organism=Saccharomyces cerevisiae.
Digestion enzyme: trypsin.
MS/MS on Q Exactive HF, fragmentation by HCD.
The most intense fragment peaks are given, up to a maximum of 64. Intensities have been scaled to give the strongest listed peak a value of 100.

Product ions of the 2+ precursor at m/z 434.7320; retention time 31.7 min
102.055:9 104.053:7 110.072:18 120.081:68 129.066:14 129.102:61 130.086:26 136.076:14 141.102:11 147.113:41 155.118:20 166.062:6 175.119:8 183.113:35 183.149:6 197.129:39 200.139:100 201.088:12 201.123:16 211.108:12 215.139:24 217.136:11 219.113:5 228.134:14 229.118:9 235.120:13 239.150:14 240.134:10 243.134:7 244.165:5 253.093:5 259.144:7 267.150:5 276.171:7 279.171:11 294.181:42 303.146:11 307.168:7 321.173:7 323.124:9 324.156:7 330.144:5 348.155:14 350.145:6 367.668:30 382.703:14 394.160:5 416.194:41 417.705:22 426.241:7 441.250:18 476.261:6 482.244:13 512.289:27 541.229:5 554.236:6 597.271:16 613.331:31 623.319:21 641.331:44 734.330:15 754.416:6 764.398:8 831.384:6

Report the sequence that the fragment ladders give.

In neutral form, the 2+ precursor at m/z 434.7320 has a mass of 867.449 Da.

y ladder from the C-terminus, baseline water + proton = 19.018:
y1 147.113: +128.095 = K
y2 294.181: +147.068 = F
y3 441.250: +147.069 = F
y4 512.289: +71.039 = A
y5 641.331: +129.042 = E
y6 754.416: +113.085 = L/I
Gap from the last y ion to MH+: 114.04 = N

This spectrum was matched to NLEAFFK, which has a computed mass of 867.449 Da. The mass differences alone cannot distinguish L from I.

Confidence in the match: secure, 99%
Peak assignments: 102.055 is imm. E; 120.081 is imm. F; 129.102 is y1-H2O; 130.086 is y1-NH3; 147.113 is y1; 200.139 is a2; 211.108 is b2-NH3; 228.134 is b2; 276.171 is y2-H2O; 294.181 is y2; 321.173 is y5(2+); 330.144 is internal EAF-H2O; 348.155 is internal EAF; 441.250 is y3; 512.289 is y4; 623.319 is y5-H2O; 641.331 is y5; 754.416 is y6